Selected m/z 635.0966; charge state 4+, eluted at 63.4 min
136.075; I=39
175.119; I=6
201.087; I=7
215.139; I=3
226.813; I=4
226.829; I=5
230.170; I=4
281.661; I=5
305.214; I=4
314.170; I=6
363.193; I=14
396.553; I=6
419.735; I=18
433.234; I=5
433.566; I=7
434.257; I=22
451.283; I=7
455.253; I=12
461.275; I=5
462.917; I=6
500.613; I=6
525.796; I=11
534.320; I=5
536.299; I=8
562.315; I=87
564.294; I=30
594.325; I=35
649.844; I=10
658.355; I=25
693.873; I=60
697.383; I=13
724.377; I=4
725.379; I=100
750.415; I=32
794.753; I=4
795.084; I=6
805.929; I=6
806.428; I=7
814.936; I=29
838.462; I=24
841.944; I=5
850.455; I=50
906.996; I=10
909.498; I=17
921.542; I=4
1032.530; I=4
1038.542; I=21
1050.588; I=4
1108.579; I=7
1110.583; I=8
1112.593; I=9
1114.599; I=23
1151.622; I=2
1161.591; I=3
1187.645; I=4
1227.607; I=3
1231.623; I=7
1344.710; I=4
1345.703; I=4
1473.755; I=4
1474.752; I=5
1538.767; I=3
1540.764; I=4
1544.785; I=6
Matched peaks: 175.119 y1 +R; 921.542 y5; 461.275 y5^2; 1050.588 y6 +E; 525.796 y6^2; 1187.645 y7 +H; 594.325 y7^2; 396.553 y7^3; 658.355 y8^2 +Q; 693.873 y9^2 +A; 462.917 y9^3; 750.415 y10^2 +L; 500.613 y10^3; 814.936 y11^2 +E; 850.455 y12^2 +A; 906.996 y13^2 +L; 434.257 b1 +(tmtpro)-E; 562.315 b2 +Q; 725.379 b3 +Y; 838.462 b4 +L; 909.498 b5 +A; 1038.542 b6 +E; 1151.622 b7 +L; 649.844 y8-17^2; 805.929 y11-18^2; 806.428 y11-17^2; 841.944 y12-17^2; 534.320 a2; 697.383 a3; 201.087 internal-AE; 314.170 internal-LAE; 136.075 Imm-Y; 305.214 whole tag
Proposed sequence: (tmtpro)-EQYLAELAQHEQEGK(tmtpro)R
Certainty: confident
Formula: C98[13C]14H179N27[15N]4O35 | Calculated mass: 2536.3531 Da | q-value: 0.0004

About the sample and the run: Enzyme used for proteolysis: trypsin. Measurements were performed with Orbitrap Fusion Lumos as the instrument.